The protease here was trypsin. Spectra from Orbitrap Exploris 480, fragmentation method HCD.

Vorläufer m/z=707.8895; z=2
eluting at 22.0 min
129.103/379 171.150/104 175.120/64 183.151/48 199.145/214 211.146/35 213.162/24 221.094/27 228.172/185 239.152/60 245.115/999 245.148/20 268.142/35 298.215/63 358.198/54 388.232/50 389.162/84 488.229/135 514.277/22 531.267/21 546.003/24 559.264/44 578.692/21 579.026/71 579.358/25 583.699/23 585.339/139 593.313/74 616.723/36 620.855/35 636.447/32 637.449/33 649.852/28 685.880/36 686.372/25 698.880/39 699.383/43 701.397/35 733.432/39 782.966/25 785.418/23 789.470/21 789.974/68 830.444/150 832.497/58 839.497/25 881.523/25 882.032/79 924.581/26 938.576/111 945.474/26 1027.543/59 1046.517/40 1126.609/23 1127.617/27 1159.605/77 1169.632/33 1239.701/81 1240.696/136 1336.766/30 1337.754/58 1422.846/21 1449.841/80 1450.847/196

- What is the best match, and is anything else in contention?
  * VRITDEALEAAAR | 99%

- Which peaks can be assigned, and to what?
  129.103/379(n/a) 171.150/104(n/a) 175.120/64(y1) 183.151/48(n/a) 199.145/214(n/a) 211.146/35(n/a) 213.162/24(n/a) 221.094/27(n/a) 228.172/185(n/a) 239.152/60(b2-NH3) 245.115/999(n/a) 245.148/20(n/a) 268.142/35(n/a) 298.215/63(n/a) 358.198/54(n/a) 388.232/50(y4) 389.162/84(n/a) 488.229/135(n/a) 514.277/22(b9²⁺) 531.267/21(n/a) 546.003/24(n/a) 559.264/44(n/a) 578.692/21(n/a) 579.026/71(n/a) 579.358/25(n/a) 583.699/23(n/a) 585.339/139(b5) 593.313/74(n/a) 616.723/36(n/a) 620.855/35(n/a) 636.447/32(n/a) 637.449/33(n/a) 649.852/28(n/a) 685.880/36(n/a) 686.372/25(n/a) 698.880/39(precursor-H2O²⁺) 699.383/43(precursor-NH3²⁺) 701.397/35(y7) 733.432/39(n/a) 782.966/25(n/a) 785.418/23(b7) 789.470/21(n/a) 789.974/68(n/a) 830.444/150(y8) 832.497/58(n/a) 839.497/25(n/a) 881.523/25(n/a) 882.032/79(n/a) 924.581/26(n/a) 938.576/111(n/a) 945.474/26(y9) 1027.543/59(b9) 1046.517/40(y10) 1126.609/23(n/a) 1127.617/27(n/a) 1159.605/77(y11) 1169.632/33(b11) 1239.701/81(n/a) 1240.696/136(n/a) 1336.766/30(n/a) 1337.754/58(n/a) 1422.846/21(n/a) 1449.841/80(n/a) 1450.847/196(n/a)

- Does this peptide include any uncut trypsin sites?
  Cleavage did not occur after R2; the total is 1.